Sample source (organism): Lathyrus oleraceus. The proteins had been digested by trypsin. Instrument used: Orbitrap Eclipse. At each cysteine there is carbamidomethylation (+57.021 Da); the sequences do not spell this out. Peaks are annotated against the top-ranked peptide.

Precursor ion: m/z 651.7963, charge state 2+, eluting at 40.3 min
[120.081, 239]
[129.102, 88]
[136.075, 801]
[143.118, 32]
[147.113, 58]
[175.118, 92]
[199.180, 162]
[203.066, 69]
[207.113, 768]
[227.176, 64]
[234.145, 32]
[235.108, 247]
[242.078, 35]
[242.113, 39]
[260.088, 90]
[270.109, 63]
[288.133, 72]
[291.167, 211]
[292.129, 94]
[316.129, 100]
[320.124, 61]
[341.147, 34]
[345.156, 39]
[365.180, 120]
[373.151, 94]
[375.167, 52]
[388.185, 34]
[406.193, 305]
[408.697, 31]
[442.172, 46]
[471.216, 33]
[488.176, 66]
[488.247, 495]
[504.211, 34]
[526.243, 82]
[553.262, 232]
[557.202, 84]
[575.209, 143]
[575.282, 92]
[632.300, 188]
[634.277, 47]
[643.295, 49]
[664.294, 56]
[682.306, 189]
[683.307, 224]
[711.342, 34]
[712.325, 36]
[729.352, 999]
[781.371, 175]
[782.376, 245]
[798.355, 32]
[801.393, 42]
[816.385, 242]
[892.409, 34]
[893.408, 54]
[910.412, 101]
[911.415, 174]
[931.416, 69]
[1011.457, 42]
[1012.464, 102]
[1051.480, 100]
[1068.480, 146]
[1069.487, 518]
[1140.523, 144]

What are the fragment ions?
120.081: Imm-F, 129.102: y1-H2O, 136.075: Imm-Y, 147.113: y1, 207.113: a2, 234.145: y2, 235.108: b2, 242.078: int. N[+0.9840]GS-H2O, 260.088: int. N[+0.9840]GS, 291.167: y3, 292.129: b3, 320.124: int. FN[+0.9840]G, 375.167: b4-H2O, 388.185: y4-H2O, 406.193: y4, 504.211: b5-H2O, 553.262: y5, 664.294: y6-H2O, 682.306: y6, 781.371: y7, 892.409: y8-H2O, 910.412: y8, 1011.457: y9, 1068.480: y10

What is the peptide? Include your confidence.
YAGTEVEFN[+0.9840]GSK
Chance of being right: 0.99

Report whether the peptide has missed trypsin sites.
The peptide contains none.

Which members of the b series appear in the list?
b2 and b3.